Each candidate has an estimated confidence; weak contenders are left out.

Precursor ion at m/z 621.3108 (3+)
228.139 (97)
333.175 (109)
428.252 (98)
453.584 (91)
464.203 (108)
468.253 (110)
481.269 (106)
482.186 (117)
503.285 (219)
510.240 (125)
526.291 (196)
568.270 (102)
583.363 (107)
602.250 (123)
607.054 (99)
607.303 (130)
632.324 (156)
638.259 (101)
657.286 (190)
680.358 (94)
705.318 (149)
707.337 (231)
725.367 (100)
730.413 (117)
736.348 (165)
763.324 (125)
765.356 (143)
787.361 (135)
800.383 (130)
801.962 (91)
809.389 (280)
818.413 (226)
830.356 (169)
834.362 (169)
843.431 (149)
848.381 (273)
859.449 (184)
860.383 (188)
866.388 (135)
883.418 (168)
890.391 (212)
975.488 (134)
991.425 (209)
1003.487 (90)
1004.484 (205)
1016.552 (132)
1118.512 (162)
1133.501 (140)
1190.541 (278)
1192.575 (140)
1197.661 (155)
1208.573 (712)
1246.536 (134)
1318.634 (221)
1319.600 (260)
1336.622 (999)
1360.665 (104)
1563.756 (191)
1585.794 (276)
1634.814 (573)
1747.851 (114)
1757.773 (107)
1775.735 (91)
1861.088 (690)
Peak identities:
m/z 333.175: y3
m/z 503.285: y5
m/z 632.324: y6
m/z 859.449: y8
m/z 1208.573: y11
m/z 1336.622: y13
m/z 725.367: y14²⁺
m/z 1563.756: y15
m/z 1634.814: y16
m/z 526.291: b5
m/z 890.391: b9
m/z 1003.487: b10
m/z 428.252: y4-H2O
m/z 1190.541: y11-H2O
m/z 1318.634: y13-H2O
m/z 1319.600: y13-NH3
m/z 809.389: y16-NH3²⁺
m/z 975.488: a10
Peptide matches:
- VQANLGAPDINIEGLDAK + an aluminium ion in place of three protons (+23.958 Da) (site open): 0.90
Protein: Neuroblast differentiation-associated protein AHNAK (AHNAK, Q09666)
Position in protein: 5164-5181
Measured neutral mass: 1860.911 Da

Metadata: Derived from Homo sapiens. The study examines protein persulfidation and total proteome changes in esophageal epithelium across healthy squamous, reflux-exposed (GERD) and metaplastic (Barrett's esophagus) tissue from patients. Experimental models altering hydrogen sulfide levels are also used. Conditions of this sample: material: esophageal biopsy. The proteins underwent trypsin digestion. Instrument used: timsTOF Pro 2.